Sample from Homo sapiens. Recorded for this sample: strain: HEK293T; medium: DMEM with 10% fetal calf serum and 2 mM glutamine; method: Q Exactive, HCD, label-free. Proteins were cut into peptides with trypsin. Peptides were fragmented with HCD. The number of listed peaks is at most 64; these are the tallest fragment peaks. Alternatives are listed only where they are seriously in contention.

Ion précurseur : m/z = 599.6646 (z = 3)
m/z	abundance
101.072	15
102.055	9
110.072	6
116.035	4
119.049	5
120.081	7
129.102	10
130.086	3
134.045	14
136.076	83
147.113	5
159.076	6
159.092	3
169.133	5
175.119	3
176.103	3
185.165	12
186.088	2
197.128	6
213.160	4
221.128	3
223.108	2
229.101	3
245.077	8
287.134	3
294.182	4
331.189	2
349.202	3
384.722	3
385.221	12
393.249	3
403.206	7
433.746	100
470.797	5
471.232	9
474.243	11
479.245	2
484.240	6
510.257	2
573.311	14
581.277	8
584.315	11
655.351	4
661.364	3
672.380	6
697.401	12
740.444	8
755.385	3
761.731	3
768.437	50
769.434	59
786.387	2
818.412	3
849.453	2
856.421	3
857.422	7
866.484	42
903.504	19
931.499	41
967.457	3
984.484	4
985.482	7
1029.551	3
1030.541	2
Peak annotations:
m/z 175.119: y1
m/z 403.206: y4
m/z 474.243: y5
m/z 573.311: y6
m/z 672.380: y7
m/z 769.434: y8
m/z 385.221: y8^2
m/z 866.484: y9
m/z 433.746: y9^2
m/z 1029.551: y10
m/z 471.232: b5
m/z 584.315: b6
m/z 697.401: b7
m/z 349.202: b7^2
m/z 768.437: b8
m/z 384.722: b8^2
m/z 931.499: b9
m/z 655.351: y7-17
m/z 849.453: y9-17
m/z 740.444: a8
m/z 903.504: a9
m/z 169.133: internal PV-28
m/z 186.088: internal AGG
m/z 197.128: internal PV
m/z 294.182: internal PPV
m/z 393.249: internal PPVV
m/z 136.076: immonium Y
Candidate: ARGADILAYPPVVAGGNR
P(correct): 0.99
Modified residues: none; Molecular formula: C79H129N25O23; Monoisotopic mass: 1795.9693 Da; Precursor mass error: +1.5 ppm; Matched intensity: 73%; Bond coverage: 11 of 17; Organism: Homo sapiens; Precursor neutral mass: 1795.972 Da; Residues whose order the peaks leave open: A1-D5, G15-N17